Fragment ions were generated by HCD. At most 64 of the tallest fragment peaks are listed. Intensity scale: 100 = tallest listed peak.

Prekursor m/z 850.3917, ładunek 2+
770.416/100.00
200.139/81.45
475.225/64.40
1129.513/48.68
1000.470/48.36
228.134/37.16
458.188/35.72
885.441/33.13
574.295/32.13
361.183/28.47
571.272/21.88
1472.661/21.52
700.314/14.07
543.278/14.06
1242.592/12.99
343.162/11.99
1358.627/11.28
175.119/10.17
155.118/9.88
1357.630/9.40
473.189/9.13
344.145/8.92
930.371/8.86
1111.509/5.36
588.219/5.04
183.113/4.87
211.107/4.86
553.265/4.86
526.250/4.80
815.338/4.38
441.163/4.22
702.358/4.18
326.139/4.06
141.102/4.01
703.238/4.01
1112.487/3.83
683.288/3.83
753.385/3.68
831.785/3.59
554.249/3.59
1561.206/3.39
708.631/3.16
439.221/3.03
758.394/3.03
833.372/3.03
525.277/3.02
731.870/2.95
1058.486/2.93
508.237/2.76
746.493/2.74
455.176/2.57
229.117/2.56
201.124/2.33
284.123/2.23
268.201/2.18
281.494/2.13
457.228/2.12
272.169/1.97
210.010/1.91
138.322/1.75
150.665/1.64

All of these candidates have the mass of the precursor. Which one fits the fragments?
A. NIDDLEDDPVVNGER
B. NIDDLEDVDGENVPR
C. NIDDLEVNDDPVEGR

Answer A: NIDDLEDDPVVNGER.

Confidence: 0.99
Labelled peaks: 175.12 is y1, 200.14 is a2, 201.12 is int ID-CO, 211.11 is b2-NH3, 228.13 is b2, 229.12 is int ID, 343.16 is b3, 344.15 is int IDD, 361.18 is y3, 441.16 is b4-NH3, 457.23 is int IDDL, 458.19 is b4, 473.19 is int DDLE, 475.23 is y4, 543.28 is a5, 553.27 is b5-H2O, 554.25 is b5-NH3, 571.27 is b5, 574.30 is y5, 683.29 is b6-NH3, 700.31 is b6, 753.39 is y7-NH3, 770.42 is y7, 815.34 is b7, 885.44 is y8, 930.37 is b8, 1000.47 is y9, 1111.51 is y10-H2O, 1112.49 is y10-NH3, 1129.51 is y10, 1242.59 is y11, 1357.63 is y12, 1358.63 is y12 13C, 1472.66 is y13